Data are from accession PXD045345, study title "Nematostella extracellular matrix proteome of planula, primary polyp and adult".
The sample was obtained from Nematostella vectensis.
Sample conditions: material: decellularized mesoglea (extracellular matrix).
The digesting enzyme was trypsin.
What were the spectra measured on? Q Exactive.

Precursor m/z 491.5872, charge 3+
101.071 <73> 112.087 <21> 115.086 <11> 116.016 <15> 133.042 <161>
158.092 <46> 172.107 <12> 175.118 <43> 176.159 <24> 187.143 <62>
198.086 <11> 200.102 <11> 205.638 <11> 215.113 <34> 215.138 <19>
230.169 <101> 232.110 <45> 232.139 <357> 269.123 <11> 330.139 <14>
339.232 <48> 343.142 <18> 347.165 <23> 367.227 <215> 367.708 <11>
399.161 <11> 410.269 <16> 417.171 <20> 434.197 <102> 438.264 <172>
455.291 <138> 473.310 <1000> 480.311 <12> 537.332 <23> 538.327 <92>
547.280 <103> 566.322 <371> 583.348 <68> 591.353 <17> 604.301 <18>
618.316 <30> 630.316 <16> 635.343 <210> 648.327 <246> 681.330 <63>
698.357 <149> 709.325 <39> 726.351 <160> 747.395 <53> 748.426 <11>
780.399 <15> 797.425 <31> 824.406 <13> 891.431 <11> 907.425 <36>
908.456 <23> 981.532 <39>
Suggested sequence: (+229.16)-HAQC(+57.02)VTLSDGR, 99%
Calculated mass: 1471.7405 Da | Mass error: -0.5 ppm | Share of listed intensity explained: 60% | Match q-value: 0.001 | Protein match: Kazal-like domain-containing protein (NEMVEDRAFT_v1g107573, A7S7E5) | Order not fixed by the main ion series: none
Interpreted peaks:
immonium Q 101.071
immonium R-NH3 112.087
immonium C(cam) 133.042
y1-NH3+ 158.092
internal-AQ-CO 172.107
y1+ 175.118
internal-TL-CO 187.143
internal-AQ 200.102
y2-NH3+ 215.113
internal-TL 215.138
tag ion 230.169
y2+ 232.139
y3-NH3+ 330.139
a1+ 339.232
y3+ 347.165
b1+ 367.227
a2+ 410.269
y4-NH3+ 417.171
y4+ 434.197
b2+ 438.264
a3+ 538.327
y5+ 547.280
b3+ 566.322
y6-H2O+ 630.316
y6+ 648.327
a4+ 698.357
b4-NH3+ 709.325
b4+ 726.351
y7+ 747.395
y8+ 907.425
b6-H2O+ 908.456